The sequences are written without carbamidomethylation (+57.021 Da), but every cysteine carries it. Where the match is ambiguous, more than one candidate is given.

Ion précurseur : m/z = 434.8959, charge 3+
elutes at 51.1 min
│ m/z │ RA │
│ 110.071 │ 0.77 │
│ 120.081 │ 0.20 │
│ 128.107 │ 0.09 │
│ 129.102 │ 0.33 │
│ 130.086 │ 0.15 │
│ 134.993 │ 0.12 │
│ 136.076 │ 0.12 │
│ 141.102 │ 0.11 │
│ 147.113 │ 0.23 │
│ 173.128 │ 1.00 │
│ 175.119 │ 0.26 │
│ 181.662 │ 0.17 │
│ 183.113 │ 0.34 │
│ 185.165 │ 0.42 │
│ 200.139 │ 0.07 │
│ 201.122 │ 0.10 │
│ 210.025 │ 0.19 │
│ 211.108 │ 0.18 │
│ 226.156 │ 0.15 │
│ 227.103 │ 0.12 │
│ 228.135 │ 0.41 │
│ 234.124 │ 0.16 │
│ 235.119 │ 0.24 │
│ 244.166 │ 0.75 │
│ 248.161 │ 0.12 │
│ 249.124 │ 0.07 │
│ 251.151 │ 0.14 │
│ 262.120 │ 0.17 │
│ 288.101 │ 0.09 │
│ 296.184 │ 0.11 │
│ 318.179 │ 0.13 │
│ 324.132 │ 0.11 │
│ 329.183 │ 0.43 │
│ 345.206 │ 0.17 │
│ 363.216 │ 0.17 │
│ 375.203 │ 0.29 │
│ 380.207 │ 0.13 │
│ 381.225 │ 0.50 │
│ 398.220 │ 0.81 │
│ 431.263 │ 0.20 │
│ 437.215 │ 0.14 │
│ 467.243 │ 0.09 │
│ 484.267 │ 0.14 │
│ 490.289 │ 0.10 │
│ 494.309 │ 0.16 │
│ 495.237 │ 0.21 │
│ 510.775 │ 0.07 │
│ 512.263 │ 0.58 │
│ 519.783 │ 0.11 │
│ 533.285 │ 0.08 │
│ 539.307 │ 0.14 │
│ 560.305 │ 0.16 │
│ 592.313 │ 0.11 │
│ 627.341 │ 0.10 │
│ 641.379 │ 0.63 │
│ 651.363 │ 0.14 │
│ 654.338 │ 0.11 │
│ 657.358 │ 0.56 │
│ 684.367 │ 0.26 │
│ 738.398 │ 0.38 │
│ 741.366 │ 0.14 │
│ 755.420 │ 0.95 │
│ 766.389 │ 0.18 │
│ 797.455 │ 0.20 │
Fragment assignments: 147.113 is y1 | 248.161 is y2 | 490.289 is y4 | 627.341 is y5 | 684.367 is y6 | 797.455 is y7 | 201.122 is b2 | 129.102 is y1-H2O | 130.086 is y1-NH3 | 592.313 is y11-H2O++ | 183.113 is b2-H2O | 173.128 is a2 | 324.132 is int GHE | 437.215 is int LGHE | 110.071 is imm H
Hits:
1. TVGTM(+15.99)LGHELTK - 99%
Formula: C55H95N15O19S | Theoretical neutral mass: 1301.6649 Da | Cleavages seen: 7 of 11 | Source protein: Glutamate synthase [NADPH] large chain (gltB, P96218) | Location: 1278-1289 | Organism: Mycobacterium tuberculosis
Probable second peptide in the scan: INFIHPK, charge 2, m/z 434.76; its peaks: 228.135 is b2 | 244.166 is y2 | 375.203 is b3 | 381.225 is y3 | 494.309 is y4 | 641.379 is y5 | 755.420 is y6

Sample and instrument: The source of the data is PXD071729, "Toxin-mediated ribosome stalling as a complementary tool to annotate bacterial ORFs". Derived from Mycobacterium tuberculosis H37Rv. Digestion: trypsin. The instrument in this experiment was Orbitrap Eclipse.